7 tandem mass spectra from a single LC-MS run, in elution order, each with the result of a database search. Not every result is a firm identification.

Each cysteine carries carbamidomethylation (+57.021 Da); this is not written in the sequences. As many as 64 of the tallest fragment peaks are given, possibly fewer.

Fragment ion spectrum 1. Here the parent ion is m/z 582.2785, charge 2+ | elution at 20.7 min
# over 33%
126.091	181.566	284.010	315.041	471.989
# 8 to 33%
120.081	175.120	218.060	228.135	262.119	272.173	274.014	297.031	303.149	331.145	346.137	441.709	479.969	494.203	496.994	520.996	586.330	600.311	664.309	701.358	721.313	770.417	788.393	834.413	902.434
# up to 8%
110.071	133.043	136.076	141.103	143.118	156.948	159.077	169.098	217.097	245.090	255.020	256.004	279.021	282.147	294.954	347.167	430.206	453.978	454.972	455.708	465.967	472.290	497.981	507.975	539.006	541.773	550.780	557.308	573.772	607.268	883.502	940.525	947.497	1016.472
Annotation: y1 +R 175.120; y2 +P 272.173; y4 +SI 472.290; y5 +N 586.330; y6 +N[+0.9840] 701.358; y7 +S 788.393; y8 +N 902.434; y9 +N 1016.472; b2 +FN 262.119; b2-17 245.090; immonium F 120.081
What it could be:
#1 FNNSN[+0.9840]NSIPR	probable, 90%
#2 FNNSNN[+0.9840]SIPR	outside chance, 10%
Same sequence; the site is what is uncertain.
Share of listed intensity explained: 17%; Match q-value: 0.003; Precursor neutral mass: 1162.542 Da; Stretches of unproven order: S7-I8

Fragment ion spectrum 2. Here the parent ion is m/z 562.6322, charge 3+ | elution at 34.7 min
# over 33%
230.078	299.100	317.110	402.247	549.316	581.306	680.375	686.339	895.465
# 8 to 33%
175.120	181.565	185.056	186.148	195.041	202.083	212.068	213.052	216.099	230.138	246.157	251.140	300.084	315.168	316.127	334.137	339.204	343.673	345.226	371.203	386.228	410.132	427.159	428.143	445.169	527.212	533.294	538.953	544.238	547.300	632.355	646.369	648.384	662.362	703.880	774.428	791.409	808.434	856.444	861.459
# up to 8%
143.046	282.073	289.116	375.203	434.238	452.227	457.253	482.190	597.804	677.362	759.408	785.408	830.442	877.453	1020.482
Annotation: y1 +R 175.120; y3 +YN 452.227; y5 +PH 686.339; y5^2 343.673; y6 +V 785.408; y7 +A 856.444; y13^3 538.953; b3 +APK[+42.0106] 339.204; b7 830.442
What it could be:
#1 APK[+42.0106]YASK[+42.0106]AVPHYNR	uncertain, 40%
Precursor neutral mass: 1684.875 Da

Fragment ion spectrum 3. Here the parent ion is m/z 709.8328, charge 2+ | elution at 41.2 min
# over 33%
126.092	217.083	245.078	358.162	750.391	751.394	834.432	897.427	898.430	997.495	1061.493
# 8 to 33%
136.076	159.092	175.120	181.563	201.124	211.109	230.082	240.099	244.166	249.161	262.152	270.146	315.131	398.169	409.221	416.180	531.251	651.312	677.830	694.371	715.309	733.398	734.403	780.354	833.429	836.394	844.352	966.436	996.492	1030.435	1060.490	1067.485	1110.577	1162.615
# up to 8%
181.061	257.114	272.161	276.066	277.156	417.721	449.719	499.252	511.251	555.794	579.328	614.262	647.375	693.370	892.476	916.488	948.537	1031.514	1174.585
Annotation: y1 +R 175.120; y2 +S 262.152; y3 +F 409.221; y4 +K[+42.0106] 579.328; y5 +N 693.370; y6 +G 750.391; y7 +M[+15.9949] 897.427; y8 +Y 1060.490; b2 +DE 245.078; b3 +L 358.162; y7-64 833.429; y8-64 996.492; a2 217.083; immonium K(ac)-17 126.092; immonium Y 136.076; y5 M+1 694.371; y6 M+1 751.394; y7-64 M+1 834.432; y7 M+1 898.430; y8-64 M+1 997.495; y8 M+1 1061.493
What it could be:
#1 DELYM[+15.9949]GNK[+42.0106]FSR selected as M+1	secure, 99%
Share of listed intensity explained: 64%; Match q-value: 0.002; Precursor neutral mass: 1417.651 Da (M+1 peak); Stretches of unproven order: D1-E2

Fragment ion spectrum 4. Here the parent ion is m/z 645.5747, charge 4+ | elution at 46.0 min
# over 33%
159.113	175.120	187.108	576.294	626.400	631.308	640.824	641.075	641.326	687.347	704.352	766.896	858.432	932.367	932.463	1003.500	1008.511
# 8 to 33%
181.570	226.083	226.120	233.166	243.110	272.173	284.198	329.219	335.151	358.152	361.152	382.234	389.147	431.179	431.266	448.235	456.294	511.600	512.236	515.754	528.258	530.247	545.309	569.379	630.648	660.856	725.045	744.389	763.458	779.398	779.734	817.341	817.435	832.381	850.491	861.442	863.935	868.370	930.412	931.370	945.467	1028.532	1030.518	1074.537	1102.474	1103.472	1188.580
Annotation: y1 +R 175.120; y2 +P 272.173; y4 +AL 456.294; y5 +I 569.379; y6 +G 626.400; y7 +H 763.458; y7^2 382.234; y8 +S 850.491; y13^2 660.856; y15^2 +PD 766.896; y15^3 511.600; y17^2 +GH 863.935; y17^3 576.294; y18^2 +Y 945.467; y18^3 630.648; y19^2 +K[+42.0106] 1030.518; y19^3 687.347; y20^3 +L 725.045; y21^3 +Y 779.398; b2-18 226.083; b3-18 389.147; prec-18^4 641.075; PQ internal 226.120; LK[+42.0106] internal 284.198; YGH internal 358.152; K[+42.0106]YGH internal 528.258; prec-18^4 M+1 641.326; y21^3 M+1 779.734
What it could be:
#1 QN[+0.9840]YLK[+42.0106]YGHPDGPQSTSHGIALPR	outside chance, 35%
#2 QNYLK[+42.0106]YGHPDGPQSTSHGIALPR selected as M+1	outside chance, 25%
#3 Q[+0.9840]NYLK[+42.0106]YGHPDGPQSTSHGIALPR	outside chance, 25%
Either deamidation, or the instrument picked a heavier isotope.
Precursor neutral mass: 2578.270 Da

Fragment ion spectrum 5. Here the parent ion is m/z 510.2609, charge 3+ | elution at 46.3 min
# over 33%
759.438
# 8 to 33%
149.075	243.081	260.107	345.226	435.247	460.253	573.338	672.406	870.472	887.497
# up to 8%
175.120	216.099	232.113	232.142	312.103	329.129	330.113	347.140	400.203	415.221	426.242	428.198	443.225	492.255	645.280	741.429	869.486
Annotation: none made
What it could be: not identified
Precursor neutral mass: 1527.761 Da

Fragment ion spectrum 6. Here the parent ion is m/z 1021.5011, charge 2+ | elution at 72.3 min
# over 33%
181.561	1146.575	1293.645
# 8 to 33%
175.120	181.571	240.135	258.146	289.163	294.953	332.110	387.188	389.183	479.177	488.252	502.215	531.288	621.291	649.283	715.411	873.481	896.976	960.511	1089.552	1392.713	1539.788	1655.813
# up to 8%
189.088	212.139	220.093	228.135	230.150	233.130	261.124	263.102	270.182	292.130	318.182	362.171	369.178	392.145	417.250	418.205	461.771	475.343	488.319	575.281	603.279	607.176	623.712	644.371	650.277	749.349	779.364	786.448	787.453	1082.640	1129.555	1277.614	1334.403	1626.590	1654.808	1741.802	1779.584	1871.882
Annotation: y1 +R 175.120; y2 +N 289.163; y3 +E 418.205; y4 +L 531.288; y5 +L 644.371; y6 +A 715.411; y7 +A 786.448; y8 +S 873.481; y9 +S 960.511; y10 +E 1089.552; y11 +G 1146.575; y12 +F 1293.645; y13 +V 1392.713; y14 +F 1539.788; y15 +D 1654.808; b2 +K[+42.0106]S 258.146; b3 +E 387.188; b4 +D 502.215; b5 +F 649.283; y11-17 1129.555; b2-18 240.135; b3-18 369.178; a2 230.150; a5 621.291; DF internal 263.102; SED internal 332.110; DFV internal 362.171; EDF internal 392.145; SEDF internal 479.177; y7 M+1 787.453; y15 M+1 1655.813
What it could be:
#1 K[+42.0106]SEDFVFGESSAALLENR selected as M+1	secure, 99%
Share of listed intensity explained: 63%; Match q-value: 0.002; Precursor neutral mass: 2040.988 Da (M+1 peak); Stretches of unproven order: K1-S2

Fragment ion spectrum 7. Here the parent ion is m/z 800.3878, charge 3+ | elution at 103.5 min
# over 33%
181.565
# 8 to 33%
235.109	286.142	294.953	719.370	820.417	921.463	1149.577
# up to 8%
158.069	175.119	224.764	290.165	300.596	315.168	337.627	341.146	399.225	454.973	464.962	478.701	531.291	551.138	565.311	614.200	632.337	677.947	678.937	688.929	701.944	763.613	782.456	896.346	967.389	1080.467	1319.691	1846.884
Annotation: y1 +R 175.119; y4 +LQD 531.291; y5 +T 632.337; y6 +S 719.370; y7 +T 820.417; y8 +T 921.463; y10 +DL 1149.577; y11 +K[+42.0106] 1319.691; b7 896.346; b8 +A 967.389; b9 +I 1080.467; a2 235.109; IK[+42.0106]D internal 399.225
What it could be:
#1 N[+0.9840]FNDEFQAIK[+42.0106]DLTTSTLQDR	uncertain, 45%
#2 NFN[+0.9840]DEFQAIK[+42.0106]DLTTSTLQDR	outside chance, 35%
#3 NFNDEFQ[+0.9840]AIK[+42.0106]DLTTSTLQDR	outside chance, 10%
Precursor neutral mass: 2398.142 Da

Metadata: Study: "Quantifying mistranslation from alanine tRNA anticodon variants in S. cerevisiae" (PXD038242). Species: Saccharomyces cerevisiae. Bead-beating lysis, reduction/alkylation, LysC digestion (or Sulfo-NHS acetylation plus trypsin for Lys variants), C18 stage-tip desalting; C18 nanoLC 95-min gradient, Orbitrap Eclipse data-dependent HCD MS/MS. Experimental condition: material: cells; medium: medium lacking leucine and uracil. Enzymatic digestion was performed using trypsin. Fragmentation was carried out by HCD, with Orbitrap Eclipse as the instrument.